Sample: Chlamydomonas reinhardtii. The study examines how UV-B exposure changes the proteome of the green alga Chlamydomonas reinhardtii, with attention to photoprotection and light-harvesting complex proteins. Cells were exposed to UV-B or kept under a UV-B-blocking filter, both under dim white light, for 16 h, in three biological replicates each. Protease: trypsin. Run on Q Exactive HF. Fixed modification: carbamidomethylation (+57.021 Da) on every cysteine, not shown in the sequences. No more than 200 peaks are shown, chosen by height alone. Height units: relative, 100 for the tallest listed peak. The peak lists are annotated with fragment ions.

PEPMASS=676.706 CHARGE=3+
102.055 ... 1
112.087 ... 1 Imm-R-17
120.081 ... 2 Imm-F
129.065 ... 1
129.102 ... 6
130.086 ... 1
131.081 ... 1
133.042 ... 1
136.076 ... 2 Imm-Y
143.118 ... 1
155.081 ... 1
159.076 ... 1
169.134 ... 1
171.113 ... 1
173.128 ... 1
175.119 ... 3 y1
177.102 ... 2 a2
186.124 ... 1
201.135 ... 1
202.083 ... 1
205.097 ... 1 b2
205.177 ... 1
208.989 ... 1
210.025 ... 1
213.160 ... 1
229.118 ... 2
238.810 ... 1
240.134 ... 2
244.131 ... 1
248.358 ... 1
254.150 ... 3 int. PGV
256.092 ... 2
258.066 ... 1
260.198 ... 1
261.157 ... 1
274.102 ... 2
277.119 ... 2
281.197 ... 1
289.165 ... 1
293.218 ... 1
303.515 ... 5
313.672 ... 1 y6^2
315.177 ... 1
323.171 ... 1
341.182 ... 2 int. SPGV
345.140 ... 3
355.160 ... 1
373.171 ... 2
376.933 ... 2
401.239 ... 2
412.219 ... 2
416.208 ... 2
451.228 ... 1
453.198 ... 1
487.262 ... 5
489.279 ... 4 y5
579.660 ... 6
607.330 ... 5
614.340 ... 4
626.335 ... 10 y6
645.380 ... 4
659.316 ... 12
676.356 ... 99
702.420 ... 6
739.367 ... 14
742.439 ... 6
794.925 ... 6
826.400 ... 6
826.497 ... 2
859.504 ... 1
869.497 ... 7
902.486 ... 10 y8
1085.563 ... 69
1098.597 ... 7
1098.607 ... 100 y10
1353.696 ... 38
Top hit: GFSPGVVTGKPVYLHGSLGR - strong, 90%
Molecular formula: C93H146N26O25 | Backbone bonds with an ion: 6 of 19 | Source protein: Glutamate dehydrogenase (CHLRE_05g232150v5, A0A2K3DS23) | Protein's organism: Chlamydomonas reinhardtii